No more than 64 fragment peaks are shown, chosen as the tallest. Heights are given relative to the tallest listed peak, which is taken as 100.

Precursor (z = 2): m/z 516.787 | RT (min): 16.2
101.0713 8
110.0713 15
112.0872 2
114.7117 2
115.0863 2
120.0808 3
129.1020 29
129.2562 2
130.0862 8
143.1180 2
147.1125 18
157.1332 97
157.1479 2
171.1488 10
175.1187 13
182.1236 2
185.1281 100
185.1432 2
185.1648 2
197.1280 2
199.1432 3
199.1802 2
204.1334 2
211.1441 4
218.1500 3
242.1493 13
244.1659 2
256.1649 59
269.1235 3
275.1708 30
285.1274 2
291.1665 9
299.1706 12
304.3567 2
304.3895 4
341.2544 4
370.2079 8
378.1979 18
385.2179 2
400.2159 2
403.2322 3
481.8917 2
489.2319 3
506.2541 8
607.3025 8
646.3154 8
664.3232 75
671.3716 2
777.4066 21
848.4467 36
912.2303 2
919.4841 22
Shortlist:
  IAAIGTQSSGK 99%
Chemical formula: C43H77N13O16; Calculated monoisotopic mass: 1031.5611 Da
Annotated peaks:
ion	m/z
imm(Q)	101.0713
y1-H2O	129.1020
y1-NH3	130.0862
y1	147.1125
a2	157.1332
b2	185.1281
y2	204.1334
int. AIG	242.1493
b3	256.1649
y3	291.1665
y4	378.1979
int. IGTQ	400.2159
y5-NH3	489.2319
y5	506.2541
y6	607.3025
y7-H2O	646.3154
y7	664.3232
y8	777.4066
y9	848.4467
y10	919.4841

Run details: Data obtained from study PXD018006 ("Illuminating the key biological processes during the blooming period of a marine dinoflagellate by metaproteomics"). This one is from Prorocentrum donghaiense. The sample: material: cells (field phytoplankton); setting: coastal sea, dinoflagellate bloom area; extract: tryptic peptides, high-pH reversed-phase fraction. Protein cleavage by trypsin. MS/MS on Q Exactive HF, fragmentation by HCD.